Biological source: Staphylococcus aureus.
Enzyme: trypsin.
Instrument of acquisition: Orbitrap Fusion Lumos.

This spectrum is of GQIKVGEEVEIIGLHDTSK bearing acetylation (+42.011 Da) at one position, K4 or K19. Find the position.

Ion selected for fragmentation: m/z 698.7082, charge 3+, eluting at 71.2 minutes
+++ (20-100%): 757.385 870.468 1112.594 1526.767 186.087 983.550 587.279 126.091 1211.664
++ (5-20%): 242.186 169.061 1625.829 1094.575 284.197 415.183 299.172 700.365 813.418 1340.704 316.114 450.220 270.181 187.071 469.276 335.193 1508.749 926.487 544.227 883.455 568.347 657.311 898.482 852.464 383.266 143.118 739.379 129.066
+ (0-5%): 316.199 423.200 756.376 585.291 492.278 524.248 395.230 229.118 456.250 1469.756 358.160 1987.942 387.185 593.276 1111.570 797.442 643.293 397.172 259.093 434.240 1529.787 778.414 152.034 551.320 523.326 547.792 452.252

The modification is assigned to K4: GQIK(ac)VGEEVEIIGLHDTSK. Looking at y7 at 757.385, y8 at 870.468 and y10 at 1112.594, the match is with K4, not with K19.

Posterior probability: 0.90
Peak identities:
126.09: K(ac)-NH3 immonium
143.12: K(ac) immonium
169.06: b2-NH3
186.09: b2
187.07: internal-GE
229.12: internal-EV
242.19: internal-K(ac)V-CO
259.09: internal-EE
270.18: internal-K(ac)V
284.20: internal-IK(ac)
299.17: b3
316.11: internal-GEE
335.19: y3
358.16: internal-EEV
383.27: internal-IK(ac)V
415.18: internal-VGEE
423.20: internal-GLHD
450.22: y4
452.25: b4-NH3
469.28: b4
492.28: y9^2
547.79: y10-H2O^2
551.32: b5-NH3
568.35: b5
587.28: y5
700.37: y6
739.38: y7-H2O
757.39: y7
813.42: y15^2
852.46: y8-H2O
870.47: y8
883.46: b8
898.48: y16^2
983.55: y9
1094.58: y10-H2O
1111.57: b10
1112.59: y10
1211.66: y11
1340.70: y12
1469.76: y13
1508.75: y14-H2O
1526.77: y14
1625.83: y15